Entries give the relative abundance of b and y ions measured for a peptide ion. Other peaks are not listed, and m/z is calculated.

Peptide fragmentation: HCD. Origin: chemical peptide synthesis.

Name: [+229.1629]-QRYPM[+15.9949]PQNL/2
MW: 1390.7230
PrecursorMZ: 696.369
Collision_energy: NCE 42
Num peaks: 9
132.102 20 y1
246.145 26 y2
358.229 74 b1
387.727 63 b4 2+
461.244 23 b5 2+
471.256 100 y4
514.330 80 b2
677.393 34 b3
774.446 23 b4

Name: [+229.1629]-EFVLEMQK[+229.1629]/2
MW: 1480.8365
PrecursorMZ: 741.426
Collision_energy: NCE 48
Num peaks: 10
359.213 100 b1
376.276 53 y1
504.334 7 y2
506.281 62 b2
605.350 29 b3
635.375 5 y3
718.434 11 b4
764.417 2 y4
847.476 7 b5
877.501 1 y5

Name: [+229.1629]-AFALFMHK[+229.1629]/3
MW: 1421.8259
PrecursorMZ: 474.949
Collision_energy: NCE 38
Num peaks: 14
257.171 100 y2 2+
301.207 13 b1
322.691 13 y3 2+
376.276 93 y1
396.225 4 y4 2+
448.276 27 b2
452.767 1 y5 2+
513.335 63 y2
519.313 78 b3
632.397 64 b4
644.375 16 y3
779.465 22 b5
791.444 5 y4
910.506 4 b6

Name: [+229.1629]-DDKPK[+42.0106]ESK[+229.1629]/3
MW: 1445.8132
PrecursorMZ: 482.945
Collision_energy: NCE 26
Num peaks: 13
294.663 1 b3 2+
376.276 8 y1
381.732 3 y4 2+
428.242 13 b5 2+
430.258 100 y5 2+
463.308 23 y2
492.764 7 b6 2+
536.280 1 b7 2+
588.319 52 b3
592.350 25 y3
762.456 4 y4
855.477 1 b5
859.509 2 y5

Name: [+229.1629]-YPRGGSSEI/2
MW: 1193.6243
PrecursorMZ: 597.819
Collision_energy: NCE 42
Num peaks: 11
132.102 29 y1
261.145 4 y2
352.208 7 b4 2+
380.719 6 b5 2+
393.234 100 b1
424.235 7 b6 2+
467.751 14 b7 2+
532.272 53 b8 2+
705.353 4 y7
802.405 81 y8
1063.537 4 b8

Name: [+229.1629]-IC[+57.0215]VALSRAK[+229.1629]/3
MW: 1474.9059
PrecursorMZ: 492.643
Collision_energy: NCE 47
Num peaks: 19
302.211 3 y3 2+
343.254 55 b1
345.727 4 y4 2+
376.276 55 y1
402.269 3 y5 2+
437.787 6 y6 2+
447.313 61 y2
487.321 3 y7 2+
503.285 100 b2
515.307 6 b7 2+
567.337 18 y8 2+
602.353 57 b3
673.390 65 b4
690.446 5 y4
803.530 3 y5
873.507 4 b6
874.567 8 y6
973.636 4 y7
1133.666 4 y8

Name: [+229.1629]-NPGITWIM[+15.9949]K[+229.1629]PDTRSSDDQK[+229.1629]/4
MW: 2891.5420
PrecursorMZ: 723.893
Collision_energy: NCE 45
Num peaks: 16
344.213 100 b1
376.276 56 y1
498.287 42 b3
504.334 52 y2
532.780 17 y7 2+
583.304 69 y8 2+
611.371 36 b4
619.361 24 y3
689.344 9 y10 2+
712.419 33 b5
734.388 8 y4
821.420 8 y5
898.498 11 b6
908.452 18 y6
1165.601 13 y8
1377.681 4 y10

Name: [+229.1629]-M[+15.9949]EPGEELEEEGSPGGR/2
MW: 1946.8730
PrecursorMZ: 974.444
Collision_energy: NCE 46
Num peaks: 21
175.119 64 y1
232.140 12 y2
289.162 8 y3
377.206 14 b1
386.215 100 y4
473.247 21 y5
530.268 88 y6
659.311 41 y7
660.322 9 b4
788.353 27 y8
789.365 9 b5
917.396 11 y9
918.408 11 b6
1030.480 17 y10
1031.492 6 b7
1159.523 9 y11
1160.534 2 b8
1288.565 3 y12
1345.587 5 y13
1442.639 18 y14
1571.682 2 y15

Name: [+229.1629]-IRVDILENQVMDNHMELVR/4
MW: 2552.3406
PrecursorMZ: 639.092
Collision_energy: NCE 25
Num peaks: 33
175.119 33 y1
274.187 3 y2
343.254 7 b1
357.229 93 b4 2+
387.271 10 y3
392.710 30 y6 2+
413.771 10 b5 2+
449.732 77 y7 2+
470.313 13 b6 2+
507.245 10 y8 2+
516.314 30 y4
534.834 27 b7 2+
572.766 23 y9 2+
591.856 23 b8 2+
622.300 7 y10 2+
636.338 67 b14 3+
647.354 57 y5
655.885 97 b9 2+
680.019 20 b15 3+
705.419 63 b10 2+
723.033 27 b16 3+
743.350 13 y12 2+
760.727 27 b17 3+
770.940 13 b11 2+
784.413 20 y6
793.750 10 b18 3+
807.872 7 y13 2+
828.453 100 b12 2+
885.474 50 b13 2+
898.456 10 y7
920.956 37 y15 2+
1013.483 17 y8
1144.524 27 y9

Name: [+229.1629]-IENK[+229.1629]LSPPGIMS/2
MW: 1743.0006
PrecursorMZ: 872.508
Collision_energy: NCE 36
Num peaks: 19
237.090 8 y2
343.254 14 b1
472.297 40 b2
504.249 18 y5
572.361 94 b6 2+
586.340 6 b3
601.301 100 y6
620.887 19 b7 2+
669.413 4 b8 2+
688.333 2 y7
697.924 97 b9 2+
754.466 49 b10 2+
819.986 19 b11 2+
943.598 21 b4
1056.682 24 b5
1143.714 45 b6
1158.675 2 y9
1272.718 2 y10
1394.841 2 b9

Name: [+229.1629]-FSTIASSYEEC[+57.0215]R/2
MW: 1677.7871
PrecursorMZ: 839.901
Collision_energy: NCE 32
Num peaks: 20
175.119 42 y1
335.150 100 y2
377.239 57 b1
464.192 31 y3
464.271 32 b2
565.318 49 b3
593.235 5 y4
678.402 50 b4
749.440 52 b5
756.298 11 y5
836.472 24 b6
843.330 11 y6
923.504 27 b7
930.362 31 y7
1001.399 55 y8
1086.567 13 b8
1114.483 30 y9
1302.563 71 y11
1344.652 43 b10
1504.683 16 b11

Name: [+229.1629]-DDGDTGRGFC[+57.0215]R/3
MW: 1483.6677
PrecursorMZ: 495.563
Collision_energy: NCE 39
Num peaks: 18
175.119 11 y1
335.150 4 y2
345.197 5 b1
376.685 3 y6 2+
427.208 100 y7 2+
460.224 13 b2
473.725 4 b7 2+
482.218 3 y3
502.236 3 b8 2+
513.233 18 y9 2+
517.246 8 b3
539.240 16 y4
570.746 8 y10 2+
575.770 4 b9 2+
632.273 37 b4
655.785 3 b10 2+
733.320 1 b5
790.342 1 b6

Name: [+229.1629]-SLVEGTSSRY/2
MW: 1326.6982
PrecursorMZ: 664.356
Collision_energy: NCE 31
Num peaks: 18
182.081 8 y1
317.202 42 b1
338.182 4 y2
425.214 5 y3
430.286 44 b2
512.246 6 y4
529.355 52 b3
573.819 100 b9 2+
613.294 4 y5
658.397 72 b4
670.315 71 y6
715.419 19 b5
799.358 26 y7
816.466 25 b6
898.427 27 y8
903.498 15 b7
990.531 10 b8
1011.511 25 y9